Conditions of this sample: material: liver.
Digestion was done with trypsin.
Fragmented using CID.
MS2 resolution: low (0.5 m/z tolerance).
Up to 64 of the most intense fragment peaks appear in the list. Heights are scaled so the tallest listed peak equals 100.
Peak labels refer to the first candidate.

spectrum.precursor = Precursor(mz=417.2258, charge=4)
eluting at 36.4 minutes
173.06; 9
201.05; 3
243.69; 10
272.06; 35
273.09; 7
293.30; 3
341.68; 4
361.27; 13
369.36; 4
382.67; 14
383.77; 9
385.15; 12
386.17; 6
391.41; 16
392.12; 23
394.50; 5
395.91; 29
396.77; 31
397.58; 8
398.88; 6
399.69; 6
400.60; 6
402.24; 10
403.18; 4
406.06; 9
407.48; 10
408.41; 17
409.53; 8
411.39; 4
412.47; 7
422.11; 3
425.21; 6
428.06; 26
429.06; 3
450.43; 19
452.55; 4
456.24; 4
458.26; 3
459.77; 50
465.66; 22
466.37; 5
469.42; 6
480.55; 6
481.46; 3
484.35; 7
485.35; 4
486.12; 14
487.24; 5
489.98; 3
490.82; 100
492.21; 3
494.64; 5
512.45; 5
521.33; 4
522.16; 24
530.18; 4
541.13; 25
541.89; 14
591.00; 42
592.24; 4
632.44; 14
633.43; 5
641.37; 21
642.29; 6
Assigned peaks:
mz,ion
591.00,b10++
272.06,y2
428.06,b11+++
541.13,b9++
465.66,b12+++
641.37,b11++
632.44,b11-H2O++
486.12,y4
361.27,b9+++
385.15,y3
243.69,y4++
407.48,y7++
487.24,y4 13C
Candidate sequences: {"IKEHEESLDVTIPR": 0.90}
Chemical formula: C72H120N20O25
Theoretical neutral mass: 1664.8733 Da
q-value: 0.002
Order not shown by the fragments: I1-S7, L8-D9, P13-R14